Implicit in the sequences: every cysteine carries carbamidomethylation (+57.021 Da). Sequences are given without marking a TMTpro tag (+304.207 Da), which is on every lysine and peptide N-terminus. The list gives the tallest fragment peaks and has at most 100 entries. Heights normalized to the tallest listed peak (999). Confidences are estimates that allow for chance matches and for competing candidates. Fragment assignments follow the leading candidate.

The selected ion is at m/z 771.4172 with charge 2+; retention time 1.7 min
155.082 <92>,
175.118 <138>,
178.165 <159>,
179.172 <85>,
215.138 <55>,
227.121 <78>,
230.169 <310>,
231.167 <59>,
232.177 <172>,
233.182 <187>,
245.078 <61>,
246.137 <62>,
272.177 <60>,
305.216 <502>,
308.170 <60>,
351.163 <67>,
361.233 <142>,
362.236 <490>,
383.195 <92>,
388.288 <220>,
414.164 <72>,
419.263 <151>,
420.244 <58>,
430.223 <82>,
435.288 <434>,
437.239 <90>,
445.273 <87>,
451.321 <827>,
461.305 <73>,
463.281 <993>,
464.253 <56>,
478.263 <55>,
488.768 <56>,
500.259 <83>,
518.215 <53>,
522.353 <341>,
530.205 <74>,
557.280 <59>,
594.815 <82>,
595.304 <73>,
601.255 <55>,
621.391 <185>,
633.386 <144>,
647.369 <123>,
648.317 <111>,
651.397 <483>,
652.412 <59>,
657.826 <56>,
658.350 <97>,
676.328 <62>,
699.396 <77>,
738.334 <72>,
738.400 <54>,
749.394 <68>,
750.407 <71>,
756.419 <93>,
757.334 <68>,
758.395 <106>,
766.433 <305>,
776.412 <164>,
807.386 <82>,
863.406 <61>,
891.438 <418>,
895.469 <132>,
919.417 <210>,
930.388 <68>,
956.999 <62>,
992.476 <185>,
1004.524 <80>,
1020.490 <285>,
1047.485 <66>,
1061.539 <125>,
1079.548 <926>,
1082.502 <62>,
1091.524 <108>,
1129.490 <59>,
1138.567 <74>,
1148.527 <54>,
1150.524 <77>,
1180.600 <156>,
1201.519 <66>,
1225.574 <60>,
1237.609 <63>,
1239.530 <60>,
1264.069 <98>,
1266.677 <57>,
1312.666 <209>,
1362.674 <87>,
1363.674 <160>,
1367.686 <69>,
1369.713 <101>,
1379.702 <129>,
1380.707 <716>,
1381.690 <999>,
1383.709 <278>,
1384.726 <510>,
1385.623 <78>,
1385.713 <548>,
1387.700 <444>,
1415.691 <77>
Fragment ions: 451.32 is y1 +K; 522.35 is y2 +A; 651.40 is y3 +E; 766.43 is y4 +D; 895.47 is y5 +E; 1079.55 is y7 +PS; 1180.60 is y8 +T; 362.24 is b1 +G; 463.28 is b2 +T; 647.37 is b4 +PS; 776.41 is b5 +E; 891.44 is b6 +D; 1020.49 is b7 +E; 1091.52 is b8 +A; 633.39 is y3-H2O; 749.39 is y4-NH3; 1061.54 is y7-H2O; 445.27 is b2-H2O; 758.40 is b5-H2O; 435.29 is a2; 305.22 is cleaved tag
Matches:
1. GTPSEDEAK (99%)
Calculated monoisotopic mass: 1540.8230 Da | Intensity explained: 41% | From protein: Synapsin-3 (SYN3, O14994) | Species: Homo sapiens | Neutral mass: 1540.820 Da | Residues the ladder does not order: P3-S4

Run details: The material is from Homo sapiens. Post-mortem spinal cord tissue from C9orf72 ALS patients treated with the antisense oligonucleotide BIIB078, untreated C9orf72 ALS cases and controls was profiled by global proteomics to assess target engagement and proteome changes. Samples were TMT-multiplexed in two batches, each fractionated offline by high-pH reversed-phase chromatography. Digestion of the proteins employed trypsin. Precursors were fragmented using HCD; instrument: Orbitrap Astral.